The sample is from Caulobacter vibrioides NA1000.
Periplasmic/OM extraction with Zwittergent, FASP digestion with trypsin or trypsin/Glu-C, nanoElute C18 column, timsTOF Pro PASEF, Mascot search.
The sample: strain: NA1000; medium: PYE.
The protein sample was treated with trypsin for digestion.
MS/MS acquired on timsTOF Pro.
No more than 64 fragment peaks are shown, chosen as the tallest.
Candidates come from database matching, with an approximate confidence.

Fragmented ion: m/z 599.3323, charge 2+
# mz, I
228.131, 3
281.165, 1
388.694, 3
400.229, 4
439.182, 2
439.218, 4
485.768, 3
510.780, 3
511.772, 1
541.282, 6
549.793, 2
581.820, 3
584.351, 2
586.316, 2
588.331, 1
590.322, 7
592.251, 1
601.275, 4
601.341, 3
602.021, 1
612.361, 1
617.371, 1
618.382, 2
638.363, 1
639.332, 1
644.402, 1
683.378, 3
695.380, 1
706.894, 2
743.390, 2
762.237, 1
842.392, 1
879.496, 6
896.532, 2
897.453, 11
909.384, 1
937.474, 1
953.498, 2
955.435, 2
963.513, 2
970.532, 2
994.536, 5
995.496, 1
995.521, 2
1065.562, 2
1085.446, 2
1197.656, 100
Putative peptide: VQEVRAPVDGK
ID confidence: 99%
Mods: none; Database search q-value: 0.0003; Protein: Trigger factor (tig, B8GX17); Position in protein: 245-255; Order taken from the database: E3-R5, P7-V8, G10-K11
Peak annotations: {"p": 1197.656, "p-H2O^2": 590.322, "y10-NH3^2": 541.282, "b8": 879.496, "b9": 994.536, "b4-NH3": 439.218, "b2": 228.131, "y9^2": 485.768, "b6": 683.378, "y9": 970.532, "y6": 586.316, "y10^2": 549.793, "y9-NH3": 953.498}